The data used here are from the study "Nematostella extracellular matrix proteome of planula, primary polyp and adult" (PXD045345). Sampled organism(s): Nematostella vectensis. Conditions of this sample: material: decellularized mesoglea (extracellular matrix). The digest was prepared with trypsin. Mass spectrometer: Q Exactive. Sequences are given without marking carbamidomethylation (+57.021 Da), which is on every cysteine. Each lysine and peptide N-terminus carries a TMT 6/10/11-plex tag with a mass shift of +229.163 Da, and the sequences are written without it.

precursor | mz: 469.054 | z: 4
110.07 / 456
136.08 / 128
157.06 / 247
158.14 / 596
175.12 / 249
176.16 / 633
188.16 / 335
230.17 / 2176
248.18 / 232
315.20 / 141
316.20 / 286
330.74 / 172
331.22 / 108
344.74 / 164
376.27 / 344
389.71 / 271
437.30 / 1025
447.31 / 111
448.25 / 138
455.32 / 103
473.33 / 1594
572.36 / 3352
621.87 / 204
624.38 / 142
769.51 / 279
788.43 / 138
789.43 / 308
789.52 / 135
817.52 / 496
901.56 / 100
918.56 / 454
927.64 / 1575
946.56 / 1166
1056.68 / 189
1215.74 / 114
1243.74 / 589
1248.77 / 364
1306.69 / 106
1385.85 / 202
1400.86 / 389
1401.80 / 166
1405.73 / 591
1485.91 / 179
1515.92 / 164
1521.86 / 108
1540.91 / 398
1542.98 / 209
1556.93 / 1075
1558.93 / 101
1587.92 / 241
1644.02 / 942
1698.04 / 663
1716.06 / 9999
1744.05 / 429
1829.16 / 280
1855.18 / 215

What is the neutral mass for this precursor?
It is 1872.187 Da, since (m/z − 1.00728) × 4 gives that value.

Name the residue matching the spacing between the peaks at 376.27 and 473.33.
With a residue mass of 97.05, proline (P) matches the gap of 97.06.

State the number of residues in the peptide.
8 amino acid residues.

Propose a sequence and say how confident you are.
TKEEPKPK
Posterior probability: 0.99

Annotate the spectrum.
y1+ at 376.27, y2+ at 473.33, y4+ at 927.64, y5+ at 1056.68, y7+ at 1542.98, b1+ at 331.22, b2++ at 344.74, b3+ at 817.52, b4+ at 946.56, b6+ at 1400.86, y2-H2O+ at 455.32, a3+ at 789.52, a4+ at 918.56, whole tag at 230.17

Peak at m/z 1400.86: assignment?
Peak m/z 1400.86 -> b6+: the first 6 residues (TKEEPK), charge 1+.

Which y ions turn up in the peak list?
y1, y2, y4, y5 and y7.

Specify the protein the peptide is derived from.
Sperm-associated antigen 17 (NEMVEDRAFT_v1g220777, A7T172), residues 597 to 604.

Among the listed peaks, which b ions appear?
b1, b2, b3, b4 and b6.